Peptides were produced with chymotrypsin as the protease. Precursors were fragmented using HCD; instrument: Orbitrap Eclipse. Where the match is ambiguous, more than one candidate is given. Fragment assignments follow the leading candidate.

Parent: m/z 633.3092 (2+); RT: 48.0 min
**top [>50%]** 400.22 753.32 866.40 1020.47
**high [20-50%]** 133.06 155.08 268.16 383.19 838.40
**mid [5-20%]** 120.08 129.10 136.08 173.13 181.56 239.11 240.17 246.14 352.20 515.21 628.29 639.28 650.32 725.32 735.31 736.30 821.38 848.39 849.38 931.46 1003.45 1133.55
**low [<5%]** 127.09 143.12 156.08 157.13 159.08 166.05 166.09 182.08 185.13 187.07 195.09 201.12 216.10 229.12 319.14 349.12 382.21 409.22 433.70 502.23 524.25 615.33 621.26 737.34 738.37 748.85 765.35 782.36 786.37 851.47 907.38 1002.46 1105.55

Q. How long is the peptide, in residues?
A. Its length is 12 residues.

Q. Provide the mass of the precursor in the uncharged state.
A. The calculation (m/z − 1.00728) × 2 returns 1264.604 Da.

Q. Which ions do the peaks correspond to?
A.
* 127.09 = PG-CO internal
* 133.06 = y1
* 155.08 = PG internal
* 229.12 = y2-NH3
* 239.11 = b2
* 246.14 = y2
* 268.16 = LPG internal
* 352.20 = b3
* 382.21 = y4-H2O
* 383.19 = y4-NH3
* 400.22 = y4
* 409.22 = b4
* 433.70 = b8++
* 502.23 = b10-NH3++
* 524.25 = b5
* 621.26 = b6-H2O
* 639.28 = b6
* 725.32 = a7
* 735.31 = b7-H2O
* 736.30 = b7-NH3
* 753.32 = b7
* 838.40 = a8
* 848.39 = b8-H2O
* 849.38 = b8-NH3
* 866.40 = b8
* 1002.46 = b10-H2O
* 1003.45 = b10-NH3
* 1020.47 = b10
* 1105.55 = a11
* 1133.55 = b11

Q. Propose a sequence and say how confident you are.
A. THIGDDNLPGIN
Estimated probability: 0.99

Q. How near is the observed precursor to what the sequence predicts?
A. Error -0.7 ppm vs. calculated m/z 633.3097.

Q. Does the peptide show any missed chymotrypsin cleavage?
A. There are none.

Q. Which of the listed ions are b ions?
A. b2, b3, b4, b5, b6, b7, b8, b10 and b11.